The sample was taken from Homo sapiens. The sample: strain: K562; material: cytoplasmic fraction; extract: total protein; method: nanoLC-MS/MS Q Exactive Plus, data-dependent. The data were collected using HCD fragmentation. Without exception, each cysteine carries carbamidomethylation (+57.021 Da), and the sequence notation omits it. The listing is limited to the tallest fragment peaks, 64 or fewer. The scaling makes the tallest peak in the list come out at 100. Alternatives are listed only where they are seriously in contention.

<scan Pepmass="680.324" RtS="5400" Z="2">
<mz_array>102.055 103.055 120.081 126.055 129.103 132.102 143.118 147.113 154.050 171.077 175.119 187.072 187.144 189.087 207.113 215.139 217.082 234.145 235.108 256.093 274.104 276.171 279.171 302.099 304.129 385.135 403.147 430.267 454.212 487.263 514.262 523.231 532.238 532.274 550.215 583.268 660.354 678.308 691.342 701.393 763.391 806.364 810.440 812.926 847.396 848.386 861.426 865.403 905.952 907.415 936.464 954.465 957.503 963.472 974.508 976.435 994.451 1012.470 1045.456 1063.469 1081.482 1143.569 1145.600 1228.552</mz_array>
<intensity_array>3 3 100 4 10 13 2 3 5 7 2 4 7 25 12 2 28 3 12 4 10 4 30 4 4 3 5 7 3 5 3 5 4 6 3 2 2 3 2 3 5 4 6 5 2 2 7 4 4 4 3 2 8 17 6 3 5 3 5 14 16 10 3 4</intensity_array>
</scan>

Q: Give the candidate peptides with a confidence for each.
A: {"SEGEFKQTSSFL": "99%"}

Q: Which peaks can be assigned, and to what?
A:
120.081 → imm F
279.171 → y2
217.082 → b2
189.087 → a2
1081.482 → b10
1063.469 → b10-H2O
132.102 → y1
235.108 → internal-SF
207.113 → internal-SF-CO
274.104 → b3
1143.569 → y10
957.503 → y8
810.440 → y7
403.147 → b4
994.451 → b9
187.072 → internal-EG
907.415 → b8
276.171 → internal-FK
256.093 → b3-H2O
1228.552 → b11
532.238 → b10-H2O^2+
806.364 → b7
976.435 → b9-H2O
385.135 → b4-H2O
550.215 → b5
102.055 → imm E
454.212 → b8^2+
678.308 → b6